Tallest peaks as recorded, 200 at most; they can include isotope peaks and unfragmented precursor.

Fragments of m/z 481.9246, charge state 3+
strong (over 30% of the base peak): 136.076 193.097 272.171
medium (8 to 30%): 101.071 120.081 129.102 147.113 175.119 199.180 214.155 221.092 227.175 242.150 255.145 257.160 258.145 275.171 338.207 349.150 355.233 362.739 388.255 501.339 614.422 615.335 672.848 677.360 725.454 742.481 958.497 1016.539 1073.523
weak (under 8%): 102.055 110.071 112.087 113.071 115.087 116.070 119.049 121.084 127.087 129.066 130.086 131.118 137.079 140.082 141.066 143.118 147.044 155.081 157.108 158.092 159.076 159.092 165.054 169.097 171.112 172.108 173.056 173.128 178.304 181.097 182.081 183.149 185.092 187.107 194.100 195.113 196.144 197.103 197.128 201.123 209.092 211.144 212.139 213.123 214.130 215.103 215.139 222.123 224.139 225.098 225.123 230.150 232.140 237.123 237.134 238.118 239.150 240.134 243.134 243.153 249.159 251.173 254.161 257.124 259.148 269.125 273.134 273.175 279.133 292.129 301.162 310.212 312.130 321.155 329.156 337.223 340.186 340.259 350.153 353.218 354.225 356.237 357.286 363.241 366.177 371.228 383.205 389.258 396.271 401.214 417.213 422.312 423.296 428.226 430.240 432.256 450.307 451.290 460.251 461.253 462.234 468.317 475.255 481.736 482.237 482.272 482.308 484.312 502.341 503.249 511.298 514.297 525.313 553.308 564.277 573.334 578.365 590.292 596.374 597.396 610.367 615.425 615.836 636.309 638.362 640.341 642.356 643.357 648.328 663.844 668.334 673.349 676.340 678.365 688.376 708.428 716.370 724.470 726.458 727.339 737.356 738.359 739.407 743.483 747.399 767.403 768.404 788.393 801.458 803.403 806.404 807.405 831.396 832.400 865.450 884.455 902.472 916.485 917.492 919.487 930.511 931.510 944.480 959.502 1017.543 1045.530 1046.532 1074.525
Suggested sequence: VN(deam)GRPLEYIEPR
Chance of being right: 99%
Mods: deamidation on N2; Elemental formula: C64H102N18O20; Calculated monoisotopic mass: 1442.7518 Da; Precursor error: +0.1 ppm; Matched intensity: 28%; Cleavages seen: 10 of 11; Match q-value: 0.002; Precursor neutral mass: 1442.752 Da; Order taken from the database: G3-R4
Marked peaks: 102.055 (E immonium), 112.087 (R-NH3 immonium), 136.076 (Y immonium), 137.079 (Y immonium isotope), 157.108 (y1-H2O), 158.092 (y1-NH3), 175.119 (y1), 187.107 (a2), 215.103 (b2), 254.161 (y2-H2O), 255.145 (y2-NH3), 272.171 (y2), 273.175 (y2 isotope), 329.156 (internal-N(deam)GR), 340.186 (internal-PLE), 383.205 (y3-H2O), 401.214 (y3), 428.226 (b4), 460.251 (y7^2), 503.249 (internal-PLEY), 514.297 (y4), 610.367 (a6), 615.335 (y10^2), 615.836 (y10^2 isotope), 638.362 (b6), 663.844 (y11-H2O^2), 672.848 (y11^2), 673.349 (y11^2 isotope), 677.360 (y5), 678.365 (y5 isotope), 739.407 (a7), 767.403 (b7), 768.404 (b7 isotope), 788.393 (y6-H2O), 806.404 (y6), 807.405 (y6 isotope), 919.487 (y7), 1016.539 (y8), 1017.543 (y8 isotope)

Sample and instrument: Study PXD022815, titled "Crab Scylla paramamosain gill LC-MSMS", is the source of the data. The sample is from Scylla paramamosain. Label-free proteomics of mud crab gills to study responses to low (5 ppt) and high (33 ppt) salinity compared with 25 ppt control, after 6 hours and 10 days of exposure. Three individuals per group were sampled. The protein sample was treated with trypsin for digestion. Instrument: Orbitrap Fusion Lumos, HCD.